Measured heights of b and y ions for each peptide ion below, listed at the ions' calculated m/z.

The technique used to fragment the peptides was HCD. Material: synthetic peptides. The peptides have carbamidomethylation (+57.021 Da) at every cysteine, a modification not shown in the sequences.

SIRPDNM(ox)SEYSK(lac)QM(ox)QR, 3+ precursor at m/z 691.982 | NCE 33
175.119; 731 y1
201.123; 338 b2
303.178; 308 y2
357.224; 657 b3
415.695; 520 b7^2
450.213; 594 y3
569.304; 378 b5
578.271; 759 y4
579.266; 239 y8^2
683.347; 914 b6
778.388; 437 y5
830.383; 372 b7
865.420; 999 y6
1028.483; 764 y7
1046.457; 599 b9
1209.521; 201 b10
1296.552; 193 b11

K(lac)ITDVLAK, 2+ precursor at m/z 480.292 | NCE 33
147.113; 299 y1
218.150; 325 y2
314.207; 138 b2
331.234; 213 y3
415.255; 53 b3
430.302; 203 y4
530.282; 78 b4
545.329; 93 y5
629.350; 100 b5
646.377; 999 y6
759.461; 221 y7

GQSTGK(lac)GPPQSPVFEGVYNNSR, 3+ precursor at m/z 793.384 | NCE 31
175.119; 142 y1
186.087; 270 b2
262.151; 41 y2
273.119; 20 b3
316.156; 999 b6^2
327.154; 132 y5^2
374.167; 72 b4
376.194; 126 y3
441.719; 17 b9^2
490.237; 775 y4
505.749; 16 b10^2
543.254; 79 y9^2
549.265; 71 b11^2
631.305; 315 b6
641.315; 340 y11^2
653.300; 551 y5
684.831; 95 y12^2
688.326; 237 b7
748.860; 446 y13^2
752.369; 141 y6
797.386; 121 y14^2
809.390; 703 y7
845.913; 246 y15^2
863.426; 182 b17^2
874.424; 107 y16^2
882.432; 101 b9
938.433; 310 y8
974.482; 17 y17^2
1010.490; 10 b10
1085.501; 405 y9
1097.522; 202 b11
1102.516; 9 b21^2
1194.575; 79 b12
1281.622; 346 y11
1293.643; 22 b13
1368.654; 35 y12
1440.712; 89 b14
1593.766; 55 y14

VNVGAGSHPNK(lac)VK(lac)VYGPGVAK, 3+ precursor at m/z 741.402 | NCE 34
147.113; 78 y1
214.119; 999 b2
218.150; 166 y2
313.187; 78 b3
317.218; 29 y3
370.208; 14 b4
374.240; 13 y4
441.246; 14 b5
471.293; 232 y5
528.314; 370 y6
545.319; 15 y10^2
691.377; 378 y7
722.358; 22 b8
750.925; 71 y13^2
766.415; 16 b14^2
790.446; 202 y8
819.454; 56 y14^2
862.970; 21 y15^2
891.481; 94 y16^2
926.999; 80 y17^2
933.454; 32 b10
955.510; 466 y18^2
990.562; 210 y9
1005.044; 197 y19^2
1062.066; 50 y20^2
1089.630; 88 y10
1133.570; 44 b11
1232.638; 82 b12
1289.746; 36 y11
1403.789; 37 y12
1432.754; 26 b13
1500.842; 323 y13

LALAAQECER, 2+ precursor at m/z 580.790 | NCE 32
175.119; 154 y1
185.128; 999 b2
298.213; 342 b3
304.162; 57 y2
361.150; 23 y5^2
369.250; 73 b4
396.669; 39 y6^2
432.187; 13 y7^2
464.192; 121 y3
488.729; 67 y8^2
593.235; 236 y4
697.388; 4 b7
721.293; 361 y5
792.331; 848 y6
863.368; 924 y7
976.452; 351 y8
1047.489; 183 y9

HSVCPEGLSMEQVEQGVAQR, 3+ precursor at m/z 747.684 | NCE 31
175.119; 999 y1
225.098; 154 b2
291.129; 17 b5^2
303.178; 234 y2
324.167; 49 b3
355.650; 60 b6^2
374.215; 519 y3
384.161; 130 b7^2
440.703; 44 b8^2
473.283; 186 y4
484.197; 455 b4
530.305; 694 y5
581.250; 44 b5
658.363; 255 y6
678.290; 38 b12^2
681.328; 67 y12^2
710.293; 71 b6
766.380; 55 y14^2
767.314; 230 b7
787.406; 669 y7
792.345; 30 b14^2
856.374; 27 b15^2
880.398; 305 b8
884.885; 96 b16^2
886.474; 413 y8
959.443; 12 y17^2
967.430; 180 b9
1014.533; 137 y9
1098.471; 158 b10
1143.575; 26 y10
1227.513; 121 b11
1274.616; 20 y11
1355.572; 119 b12
1454.640; 15 b13

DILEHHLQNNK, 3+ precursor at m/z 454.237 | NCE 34
147.113; 771 y1
229.118; 492 b2
261.156; 286 y2
375.199; 303 y3
377.204; 339 y6^2
445.733; 999 y7^2
503.257; 280 y4
510.254; 242 y8^2
566.797; 507 y9^2
616.341; 755 y5
753.400; 960 y6
890.459; 236 y7

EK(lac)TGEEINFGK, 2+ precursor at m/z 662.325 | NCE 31
147.113; 266 y1
204.134; 499 y2
330.166; 528 b2
351.203; 416 y3
354.190; 2 y6^2
430.206; 47 b7^2
431.214; 154 b3
447.222; 59 y8^2
465.246; 573 y4
488.235; 17 b4
497.746; 34 y9^2
578.330; 265 y5
597.804; 52 y10^2
617.278; 108 b5
707.372; 348 y6
746.320; 25 b6
836.415; 110 y7
859.404; 7 b7
893.436; 649 y8
973.447; 6 b8
994.484; 999 y9
1120.516; 15 b9
1177.537; 16 b10

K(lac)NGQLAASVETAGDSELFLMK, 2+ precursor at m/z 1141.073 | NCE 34
147.113; 267 y1
278.153; 236 y2
315.166; 999 b2
372.188; 937 b3
391.237; 444 y3
500.246; 418 b4
538.306; 844 y4
651.390; 256 y5
867.464; 352 y7
1039.513; 259 y9
1211.598; 437 y11
1340.640; 327 y12
1526.741; 500 y14
1597.778; 392 y15

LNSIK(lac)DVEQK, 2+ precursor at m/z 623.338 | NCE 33
147.113; 183 y1
228.134; 435 b2
275.171; 185 y2
315.166; 259 b3
404.214; 158 y3
409.716; 45 y6^2
428.250; 13 b4
466.258; 49 y7^2
486.256; 11 b8^2
503.282; 224 y4
509.774; 16 y8^2
566.796; 10 y9^2
618.309; 436 y5
628.366; 8 b5
743.393; 53 b6
818.425; 999 y6
931.509; 262 y7
1018.542; 679 y8
1099.563; 9 b9
1132.584; 182 y9

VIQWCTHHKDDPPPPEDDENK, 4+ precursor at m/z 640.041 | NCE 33
147.113; 41 y1
213.160; 268 b2
261.156; 97 y2
341.218; 95 b3
390.198; 28 y3
423.677; 50 y7^2
472.204; 94 y8^2
474.219; 17 b11^3
505.225; 74 y4
506.570; 30 b12^3
520.730; 108 y9^2
538.921; 27 b13^3
569.257; 213 y10^2
571.272; 24 b14^3
620.252; 108 y5
684.284; 41 y12^2
710.825; 80 b11^2
749.295; 94 y6
759.351; 203 b12^2
807.878; 85 b13^2
846.348; 999 y7
943.400; 561 y8
1040.453; 116 y9
1137.506; 223 y10

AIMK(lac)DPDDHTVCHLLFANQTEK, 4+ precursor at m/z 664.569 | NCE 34
147.113; 243 y1
185.128; 605 b2
276.155; 58 y2
316.169; 80 b3
377.203; 173 y3
454.227; 77 y11^3
505.262; 105 y4
600.822; 81 y10^2
619.305; 213 y5
690.342; 398 y6
837.410; 999 y7
950.494; 916 y8
1012.978; 65 y17^2
1063.578; 339 y9
1200.637; 104 y10

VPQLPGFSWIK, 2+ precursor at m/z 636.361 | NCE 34
147.113; 116 y1
197.128; 133 b2
260.197; 44 y2
325.187; 163 b3
417.729; 70 y7^2
438.271; 101 b4
446.276; 52 y3
533.308; 72 y4
535.324; 13 b5
586.827; 134 y10^2
680.377; 29 y5
737.398; 71 y6
826.446; 17 b8
834.451; 999 y7
947.535; 256 y8
1075.594; 92 y9
1172.646; 23 y10

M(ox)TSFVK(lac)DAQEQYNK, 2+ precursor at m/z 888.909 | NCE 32
147.113; 701 y1
249.090; 859 b2
261.156; 658 y2
336.122; 126 b3
424.219; 300 y3
483.191; 231 b4
498.225; 124 y8^2
552.278; 350 y4
582.259; 68 b5
598.283; 118 y9^2
613.274; 74 b10^2
681.320; 36 y5
721.352; 86 y11^2
782.375; 113 b6
809.379; 218 y6
880.416; 262 y7
968.439; 32 b8
995.443; 350 y8
1195.559; 999 y9
1294.627; 25 y10
1441.696; 126 y11
1528.728; 48 y12